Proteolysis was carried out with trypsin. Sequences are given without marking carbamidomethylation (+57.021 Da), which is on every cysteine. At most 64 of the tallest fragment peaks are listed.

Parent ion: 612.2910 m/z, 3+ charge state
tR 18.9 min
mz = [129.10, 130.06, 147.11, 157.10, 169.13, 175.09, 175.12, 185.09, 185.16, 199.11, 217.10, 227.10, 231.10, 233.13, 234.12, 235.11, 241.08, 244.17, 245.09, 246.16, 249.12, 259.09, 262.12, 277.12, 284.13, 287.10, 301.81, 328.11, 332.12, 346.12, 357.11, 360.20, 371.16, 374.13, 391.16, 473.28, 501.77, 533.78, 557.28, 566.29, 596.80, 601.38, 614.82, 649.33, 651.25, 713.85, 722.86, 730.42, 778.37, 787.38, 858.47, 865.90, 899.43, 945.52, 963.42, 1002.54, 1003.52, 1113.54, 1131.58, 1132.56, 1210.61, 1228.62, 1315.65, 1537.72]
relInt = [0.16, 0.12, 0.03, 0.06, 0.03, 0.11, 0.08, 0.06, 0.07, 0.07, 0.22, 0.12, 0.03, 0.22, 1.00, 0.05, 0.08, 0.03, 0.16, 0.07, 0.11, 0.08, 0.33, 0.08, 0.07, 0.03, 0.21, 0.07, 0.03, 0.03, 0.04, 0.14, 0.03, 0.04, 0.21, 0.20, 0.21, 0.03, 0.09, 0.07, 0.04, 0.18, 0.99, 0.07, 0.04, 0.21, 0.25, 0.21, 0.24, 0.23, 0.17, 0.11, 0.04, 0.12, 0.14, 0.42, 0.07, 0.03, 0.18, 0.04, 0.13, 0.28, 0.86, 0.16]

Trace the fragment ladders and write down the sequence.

The precursor at m/z 612.2910, charge 3+, has a neutral mass of 1833.851 Da.

y series | from C-terminus | start H2O + H+ (19.018):
y1 175.12: +156.10 = R
y2 246.16: +71.04 = A
y3 360.20: +114.04 = N
y4 473.28: +113.08 = L/I
y5 601.38: +128.10 = K
y6 730.42: +129.04 = E
y8 945.52: +215.10 = possibly N + T, or Q + S
y9 1002.54: +57.02 = G
y10 1131.58: +129.04 = E
y11 1228.62: +97.04 = P
y12 1315.65: +87.03 = S
Whole peptide (MH+) minus the last y ion: 519.21 = a gap of unknown composition

b series from the N-terminal end, starting value H+ (1.007):
b2 262.12: +261.11 = possibly F + N
b3 391.16: +129.04 = E

b 391.16 plus y 1315.65 differs from the neutral mass plus two protons by 129.06 = E

Result: [261.11]EESPEG[215.10]EKLNAR, incomplete where a mass is shown. Any L could be I.

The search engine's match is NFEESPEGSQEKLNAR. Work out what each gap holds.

261.11: NF, 261.111 by calculation
215.10: SQ, 215.091 by calculation
The peptide's calculated mass is 1833.849 Da.

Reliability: 99%
Fragment annotation: 157.10 (internal SP-CO) | 175.12 (y1) | 185.09 (internal SP) | 199.11 (internal PE-CO) | 227.10 (internal PE) | 231.10 (internal EE-CO) | 234.12 (a2) | 241.08 (internal EE-H2O) | 245.09 (b2-NH3) | 246.16 (y2) | 249.12 (internal FE-CO) | 259.09 (internal EE) | 262.12 (b2) | 277.12 (internal FE) | 284.13 (internal PEG) | 328.11 (internal EES-H2O) | 346.12 (internal EES) | 360.20 (y3) | 371.16 (internal SPEG) | 374.13 (b3-NH3) | 391.16 (b3) | 473.28 (y4) | 501.77 (y9^2) | 557.28 (y10-H2O^2) | 566.29 (y10^2) | 601.38 (y5) | 614.82 (y11^2) | 649.33 (y12-H2O^2) | 713.85 (y13-H2O^2) | 722.86 (y13^2) | 730.42 (y6) | 778.37 (y14-H2O^2) | 787.38 (y14^2) | 945.52 (y8) | 1002.54 (y9) | 1131.58 (y10) | 1210.61 (y11-H2O) | 1228.62 (y11) | 1315.65 (y12)